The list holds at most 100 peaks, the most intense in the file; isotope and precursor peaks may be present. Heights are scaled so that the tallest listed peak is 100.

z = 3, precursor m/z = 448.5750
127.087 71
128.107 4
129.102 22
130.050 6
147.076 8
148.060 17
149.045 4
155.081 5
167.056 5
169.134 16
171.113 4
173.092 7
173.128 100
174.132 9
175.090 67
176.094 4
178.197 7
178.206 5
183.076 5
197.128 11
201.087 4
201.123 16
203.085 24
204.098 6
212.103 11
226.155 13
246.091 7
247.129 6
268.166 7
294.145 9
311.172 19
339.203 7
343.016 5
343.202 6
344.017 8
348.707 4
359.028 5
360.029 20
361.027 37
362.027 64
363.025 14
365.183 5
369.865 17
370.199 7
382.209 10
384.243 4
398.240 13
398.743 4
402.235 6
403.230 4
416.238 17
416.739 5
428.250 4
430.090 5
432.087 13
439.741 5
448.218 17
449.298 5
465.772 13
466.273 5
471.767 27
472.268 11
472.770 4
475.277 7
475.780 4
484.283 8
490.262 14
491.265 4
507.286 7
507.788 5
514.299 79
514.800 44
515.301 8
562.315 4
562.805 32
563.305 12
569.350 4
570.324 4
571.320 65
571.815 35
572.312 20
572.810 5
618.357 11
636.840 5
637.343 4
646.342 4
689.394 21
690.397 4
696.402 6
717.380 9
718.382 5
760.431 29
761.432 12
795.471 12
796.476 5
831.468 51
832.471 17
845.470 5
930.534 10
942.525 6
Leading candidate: AMNPVAAAKSKAGQ 0.99
Mods: none
Monoisotopic mass: 1342.7027 Da
Precursor error: +0.3 ppm
Intensity explained: 44%
Bonds covered: 12 of 13
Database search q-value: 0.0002
Protein: Uncharacterized protein (LOC112291085, A9RXR2)
Measured neutral mass: 1342.703 Da
Stretches of unproven order: K11-A12
Explained peaks: 130.050 y1-17, 147.076 y1, 175.090 a2, 176.094 a2 iso1, 203.085 b2, 204.098 y2, 268.166 int PVA, 311.172 int NPV, 339.203 int PVAA, 343.202 y11^3, 382.209 int NPVA, 403.230 y4, 416.238 y9^2, 416.739 y9^2 iso1, 465.772 y10^2, 466.273 y10^2 iso1, 490.262 y5, 491.265 y5 iso1, 514.299 y11^2, 514.800 y11^2 iso1, 515.301 y11^2 iso2, 562.315 y12-18^2, 562.805 y12-17^2, 563.305 y12-17^2 iso1, 571.320 y12^2, 618.357 y6, 636.840 y13^2, 637.343 y13^2 iso1, 689.394 y7, 690.397 y7 iso1, 760.431 y8, 761.432 y8 iso1, 831.468 y9, 832.471 y9 iso1, 930.534 y10

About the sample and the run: The sample was obtained from Physcomitrium patens. Recorded for this sample: material: gametophore; extract: endogenous peptides. Digestion enzyme: none used. Fragmentation: HCD; instrument: Q Exactive HF.